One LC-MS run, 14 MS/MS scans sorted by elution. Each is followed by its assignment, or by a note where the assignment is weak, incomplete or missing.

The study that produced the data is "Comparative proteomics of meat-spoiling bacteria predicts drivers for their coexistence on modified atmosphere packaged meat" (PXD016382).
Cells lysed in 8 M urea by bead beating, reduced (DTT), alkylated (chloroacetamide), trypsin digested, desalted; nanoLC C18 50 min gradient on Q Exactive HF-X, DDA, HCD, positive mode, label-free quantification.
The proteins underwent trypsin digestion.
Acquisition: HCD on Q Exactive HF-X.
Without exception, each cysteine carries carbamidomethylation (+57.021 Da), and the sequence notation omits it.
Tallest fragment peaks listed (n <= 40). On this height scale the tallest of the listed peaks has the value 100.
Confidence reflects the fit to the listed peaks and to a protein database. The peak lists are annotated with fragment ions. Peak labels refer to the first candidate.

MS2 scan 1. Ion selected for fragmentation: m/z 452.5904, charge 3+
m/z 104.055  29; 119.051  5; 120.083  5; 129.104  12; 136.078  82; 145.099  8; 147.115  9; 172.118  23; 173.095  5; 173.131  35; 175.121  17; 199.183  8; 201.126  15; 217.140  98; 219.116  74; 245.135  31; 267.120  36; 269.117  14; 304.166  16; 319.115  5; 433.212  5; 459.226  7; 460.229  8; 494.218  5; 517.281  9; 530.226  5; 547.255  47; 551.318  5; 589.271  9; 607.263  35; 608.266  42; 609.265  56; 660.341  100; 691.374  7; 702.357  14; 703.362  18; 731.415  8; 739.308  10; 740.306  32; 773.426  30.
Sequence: unknown

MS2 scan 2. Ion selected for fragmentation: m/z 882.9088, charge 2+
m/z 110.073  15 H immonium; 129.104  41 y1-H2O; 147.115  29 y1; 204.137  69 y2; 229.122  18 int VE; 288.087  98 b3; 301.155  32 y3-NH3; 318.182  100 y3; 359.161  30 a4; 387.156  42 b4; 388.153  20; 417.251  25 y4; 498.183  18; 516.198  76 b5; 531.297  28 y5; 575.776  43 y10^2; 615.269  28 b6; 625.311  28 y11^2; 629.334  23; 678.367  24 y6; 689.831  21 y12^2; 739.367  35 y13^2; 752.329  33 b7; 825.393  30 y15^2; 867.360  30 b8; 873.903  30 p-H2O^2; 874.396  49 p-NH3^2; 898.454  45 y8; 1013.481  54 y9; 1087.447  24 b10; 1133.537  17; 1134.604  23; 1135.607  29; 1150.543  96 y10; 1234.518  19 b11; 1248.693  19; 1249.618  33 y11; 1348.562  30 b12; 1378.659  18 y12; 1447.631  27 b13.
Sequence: DGDVEVHDGYFNVNGK
Assignment confidence: 0.99
Error: +15.8 ppm | From protein: Glyceraldehyde-3-phosphate dehydrogenase (gap, A0A2R7ZY66) | Residues whose order the peaks leave open: G2-D3, G9-Y10

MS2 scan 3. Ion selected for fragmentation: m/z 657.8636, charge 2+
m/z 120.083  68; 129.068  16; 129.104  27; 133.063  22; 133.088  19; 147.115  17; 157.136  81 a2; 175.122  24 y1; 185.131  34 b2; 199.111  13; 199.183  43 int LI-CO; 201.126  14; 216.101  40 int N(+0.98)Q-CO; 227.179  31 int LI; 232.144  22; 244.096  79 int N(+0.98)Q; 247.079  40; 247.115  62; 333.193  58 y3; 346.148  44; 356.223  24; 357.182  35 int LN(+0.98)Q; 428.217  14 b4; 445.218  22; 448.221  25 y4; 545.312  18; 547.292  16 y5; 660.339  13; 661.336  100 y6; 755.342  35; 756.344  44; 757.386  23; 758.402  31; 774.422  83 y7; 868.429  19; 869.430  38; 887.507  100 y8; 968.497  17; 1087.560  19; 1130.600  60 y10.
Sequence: ALN(+0.98)QLINVDGTR
Assignment confidence: 0.95
Error: +14.2 ppm | From protein: dTDP-4-dehydrorhamnose reductase (rfbD, A0A2R7ZYF1) | Residues whose order the peaks leave open: A1-L2, N3-Q4, G10-T11

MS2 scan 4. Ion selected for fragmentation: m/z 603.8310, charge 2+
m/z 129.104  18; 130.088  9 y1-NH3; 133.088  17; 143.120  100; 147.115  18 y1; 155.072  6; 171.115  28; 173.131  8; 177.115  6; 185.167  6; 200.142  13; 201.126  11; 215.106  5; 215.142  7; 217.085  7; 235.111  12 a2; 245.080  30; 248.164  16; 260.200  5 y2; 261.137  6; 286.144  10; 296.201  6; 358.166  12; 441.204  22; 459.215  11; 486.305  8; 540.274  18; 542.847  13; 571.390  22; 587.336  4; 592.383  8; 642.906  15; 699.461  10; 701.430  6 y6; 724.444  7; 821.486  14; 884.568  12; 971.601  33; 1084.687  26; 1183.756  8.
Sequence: DFDKLQEAIK
Assignment confidence: 0.70
Not ruled out: other - 0.30

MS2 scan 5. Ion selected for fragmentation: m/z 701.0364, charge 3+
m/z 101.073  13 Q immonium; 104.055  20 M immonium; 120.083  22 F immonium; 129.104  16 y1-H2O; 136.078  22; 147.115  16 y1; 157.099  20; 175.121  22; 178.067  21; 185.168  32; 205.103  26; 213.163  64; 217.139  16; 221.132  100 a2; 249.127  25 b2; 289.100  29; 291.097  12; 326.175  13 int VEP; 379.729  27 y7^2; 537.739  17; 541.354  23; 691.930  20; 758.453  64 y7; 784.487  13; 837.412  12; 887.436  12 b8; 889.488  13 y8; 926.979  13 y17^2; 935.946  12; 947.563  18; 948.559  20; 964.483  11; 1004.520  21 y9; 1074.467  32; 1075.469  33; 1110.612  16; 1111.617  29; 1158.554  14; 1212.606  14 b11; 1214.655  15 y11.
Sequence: TFQD(-18.01)GKVEPIDMPTSNVLK
Assignment confidence: 0.25
Not ruled out: TFQDGKVE(-18.01)PIDMPTSNVLK - 0.10; other - 0.65
Same sequence; the site is what is uncertain.

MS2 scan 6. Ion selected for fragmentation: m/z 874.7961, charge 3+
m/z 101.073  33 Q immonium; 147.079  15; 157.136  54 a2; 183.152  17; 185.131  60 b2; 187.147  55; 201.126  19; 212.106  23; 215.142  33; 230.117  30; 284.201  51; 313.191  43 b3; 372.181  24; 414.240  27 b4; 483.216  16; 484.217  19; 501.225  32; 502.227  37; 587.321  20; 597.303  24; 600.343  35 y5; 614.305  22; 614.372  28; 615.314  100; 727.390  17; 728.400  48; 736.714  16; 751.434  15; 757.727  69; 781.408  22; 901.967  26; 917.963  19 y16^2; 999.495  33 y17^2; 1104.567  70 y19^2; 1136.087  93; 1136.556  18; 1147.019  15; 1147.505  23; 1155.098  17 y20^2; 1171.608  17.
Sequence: AIQTPIYGDEIQQAHQDLPENLK via the M+1 peak
Assignment confidence: 0.90
Residues whose order the peaks leave open: A1-I2, P5-I6, G8-L18, P19-K23

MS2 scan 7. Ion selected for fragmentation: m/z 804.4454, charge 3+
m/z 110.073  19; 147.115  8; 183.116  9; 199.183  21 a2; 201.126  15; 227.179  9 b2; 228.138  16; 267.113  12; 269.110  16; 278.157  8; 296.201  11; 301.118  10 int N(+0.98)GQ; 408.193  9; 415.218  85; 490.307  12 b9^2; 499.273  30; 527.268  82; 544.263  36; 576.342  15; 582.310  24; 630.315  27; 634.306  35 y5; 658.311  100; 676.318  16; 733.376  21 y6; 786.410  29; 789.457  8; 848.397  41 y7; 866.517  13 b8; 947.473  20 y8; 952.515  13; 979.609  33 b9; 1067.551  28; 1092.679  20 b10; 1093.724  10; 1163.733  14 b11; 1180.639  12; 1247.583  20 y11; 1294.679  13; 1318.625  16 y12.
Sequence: LIDGRPITLIAN(+0.98)GQVDVGECLR via the M+1 peak
Assignment confidence: 0.85
Not ruled out: other - 0.15
From protein: DUF421 domain-containing protein (CKN69_06230, A0A2R8A2P5) | Residues whose order the peaks leave open: D3-T8, N12-Q14, G18-R22

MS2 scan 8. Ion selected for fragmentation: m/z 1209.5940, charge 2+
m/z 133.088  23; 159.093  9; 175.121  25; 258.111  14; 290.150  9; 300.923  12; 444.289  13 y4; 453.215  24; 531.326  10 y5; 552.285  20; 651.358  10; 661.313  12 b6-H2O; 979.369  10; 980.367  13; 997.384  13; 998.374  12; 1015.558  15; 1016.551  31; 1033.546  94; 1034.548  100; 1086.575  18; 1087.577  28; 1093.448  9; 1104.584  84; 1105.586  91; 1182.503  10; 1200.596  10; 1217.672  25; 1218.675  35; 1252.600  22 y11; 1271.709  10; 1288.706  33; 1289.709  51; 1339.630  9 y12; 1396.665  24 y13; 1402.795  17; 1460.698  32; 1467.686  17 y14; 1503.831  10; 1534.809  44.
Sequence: MAFETVASLAGSPDSYQMSPTVK via the M+1 peak
Assignment confidence: 0.60
Not ruled out: other - 0.40

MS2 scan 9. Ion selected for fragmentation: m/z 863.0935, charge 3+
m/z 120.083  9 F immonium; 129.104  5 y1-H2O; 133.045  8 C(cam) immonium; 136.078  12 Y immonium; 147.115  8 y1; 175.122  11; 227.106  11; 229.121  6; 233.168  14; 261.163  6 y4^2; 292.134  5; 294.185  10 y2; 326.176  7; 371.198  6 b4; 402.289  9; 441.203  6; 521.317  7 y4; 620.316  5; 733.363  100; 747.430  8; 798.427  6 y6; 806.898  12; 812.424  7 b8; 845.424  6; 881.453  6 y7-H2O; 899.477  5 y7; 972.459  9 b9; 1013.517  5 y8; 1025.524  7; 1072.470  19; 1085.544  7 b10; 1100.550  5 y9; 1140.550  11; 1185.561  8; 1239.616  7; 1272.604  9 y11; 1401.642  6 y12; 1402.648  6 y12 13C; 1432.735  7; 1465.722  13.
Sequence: LGAEINDVCIVEGDSNTNYNLFK via the M+2 peak
Assignment confidence: 0.99
From protein: Helix-turn-helix transcriptional regulator (CKN69_05805, A0A2R8A313) | Residues whose order the peaks leave open: L1-E4, I5-V8, G13-D14, N18-Y19, N20-L21

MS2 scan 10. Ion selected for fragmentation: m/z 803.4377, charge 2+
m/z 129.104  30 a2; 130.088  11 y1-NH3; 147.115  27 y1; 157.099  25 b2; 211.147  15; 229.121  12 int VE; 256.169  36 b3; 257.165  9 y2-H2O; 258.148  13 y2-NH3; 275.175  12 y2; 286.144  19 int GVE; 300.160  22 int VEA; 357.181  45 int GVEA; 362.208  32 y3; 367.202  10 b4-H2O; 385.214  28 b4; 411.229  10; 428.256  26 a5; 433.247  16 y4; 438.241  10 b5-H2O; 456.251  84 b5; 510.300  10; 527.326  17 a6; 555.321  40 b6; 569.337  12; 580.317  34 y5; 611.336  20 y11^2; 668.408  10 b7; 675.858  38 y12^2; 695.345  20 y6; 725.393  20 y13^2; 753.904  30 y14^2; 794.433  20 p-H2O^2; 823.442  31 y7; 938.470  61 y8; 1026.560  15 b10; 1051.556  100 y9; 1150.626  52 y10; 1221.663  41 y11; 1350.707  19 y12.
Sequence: VGVEAVIDKDFASQK
Assignment confidence: 0.99
Error: +12.4 ppm | Residues whose order the peaks leave open: none

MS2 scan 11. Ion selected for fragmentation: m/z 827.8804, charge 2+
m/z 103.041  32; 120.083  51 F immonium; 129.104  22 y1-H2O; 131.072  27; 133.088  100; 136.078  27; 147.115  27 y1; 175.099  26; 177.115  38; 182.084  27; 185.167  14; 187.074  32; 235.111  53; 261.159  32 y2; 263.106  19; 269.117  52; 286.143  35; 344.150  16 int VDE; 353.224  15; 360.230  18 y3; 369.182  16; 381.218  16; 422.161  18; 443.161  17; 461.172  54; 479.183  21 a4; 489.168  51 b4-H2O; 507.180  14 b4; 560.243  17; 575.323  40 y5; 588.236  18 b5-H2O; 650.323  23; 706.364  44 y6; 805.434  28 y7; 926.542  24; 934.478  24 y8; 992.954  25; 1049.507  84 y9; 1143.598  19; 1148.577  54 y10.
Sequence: EDN(+0.98)FVDEVMSQVNK
Assignment confidence: 0.95
Error: +16.3 ppm | From protein: Elongation factor Ts (tsf, A0AAW8RBL8) | Residues whose order the peaks leave open: E1-F4, S10-Q11

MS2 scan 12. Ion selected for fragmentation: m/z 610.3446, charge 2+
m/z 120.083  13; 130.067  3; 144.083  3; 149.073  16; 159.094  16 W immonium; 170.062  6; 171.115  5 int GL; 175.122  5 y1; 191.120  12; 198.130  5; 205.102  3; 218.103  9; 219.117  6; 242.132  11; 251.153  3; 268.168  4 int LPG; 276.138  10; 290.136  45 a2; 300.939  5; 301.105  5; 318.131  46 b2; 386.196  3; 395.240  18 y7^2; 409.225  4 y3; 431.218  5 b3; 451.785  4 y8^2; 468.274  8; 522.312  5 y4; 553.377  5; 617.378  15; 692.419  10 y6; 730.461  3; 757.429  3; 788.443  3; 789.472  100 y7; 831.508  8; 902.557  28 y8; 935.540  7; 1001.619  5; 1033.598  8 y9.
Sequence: WMLPGLIYAR
Assignment confidence: 0.99
Error: +13.4 ppm | Residues whose order the peaks leave open: G5-L6, Y8-A9

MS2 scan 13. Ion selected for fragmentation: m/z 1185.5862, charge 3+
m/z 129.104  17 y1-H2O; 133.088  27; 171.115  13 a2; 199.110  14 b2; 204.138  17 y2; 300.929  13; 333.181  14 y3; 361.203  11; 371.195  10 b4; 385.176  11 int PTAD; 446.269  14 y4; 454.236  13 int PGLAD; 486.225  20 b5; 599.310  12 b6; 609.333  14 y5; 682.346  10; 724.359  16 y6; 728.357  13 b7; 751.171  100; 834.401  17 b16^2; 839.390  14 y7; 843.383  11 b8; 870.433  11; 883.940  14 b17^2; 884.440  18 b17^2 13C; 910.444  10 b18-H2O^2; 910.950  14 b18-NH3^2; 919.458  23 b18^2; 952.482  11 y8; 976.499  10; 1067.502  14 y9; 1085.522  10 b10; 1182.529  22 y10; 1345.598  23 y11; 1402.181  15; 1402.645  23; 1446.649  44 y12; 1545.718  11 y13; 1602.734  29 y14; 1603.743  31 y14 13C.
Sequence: TPTADLEDNKPGLADEVALGVTYDDIDDYLEGK via the M+2 peak
Assignment confidence: 0.70
Not ruled out: TPTADLEDNKPGLADEVALGVTYDDLDDYLEGK via the M+2 peak - 0.25
These differ only by I and L, which have the same mass.

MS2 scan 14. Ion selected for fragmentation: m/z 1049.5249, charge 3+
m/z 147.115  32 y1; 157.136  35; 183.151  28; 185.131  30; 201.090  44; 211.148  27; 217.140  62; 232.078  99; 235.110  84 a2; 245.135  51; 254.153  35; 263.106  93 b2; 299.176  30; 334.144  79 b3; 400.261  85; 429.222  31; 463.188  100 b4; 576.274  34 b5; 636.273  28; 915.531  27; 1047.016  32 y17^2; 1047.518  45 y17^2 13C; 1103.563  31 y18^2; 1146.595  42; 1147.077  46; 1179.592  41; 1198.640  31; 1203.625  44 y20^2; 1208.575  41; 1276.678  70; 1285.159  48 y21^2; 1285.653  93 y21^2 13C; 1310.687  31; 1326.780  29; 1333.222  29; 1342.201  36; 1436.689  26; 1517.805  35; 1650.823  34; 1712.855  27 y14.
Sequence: DFAEIYSIIGWHPTEAYLYNDKIEEK via the M+2 peak
Assignment confidence: 0.90
From protein: TatD family deoxyribonuclease (CKN69_09080, A0A2R8A3G0) | Residues whose order the peaks leave open: D1-F2, S7-I8, G10-H12, P13-E25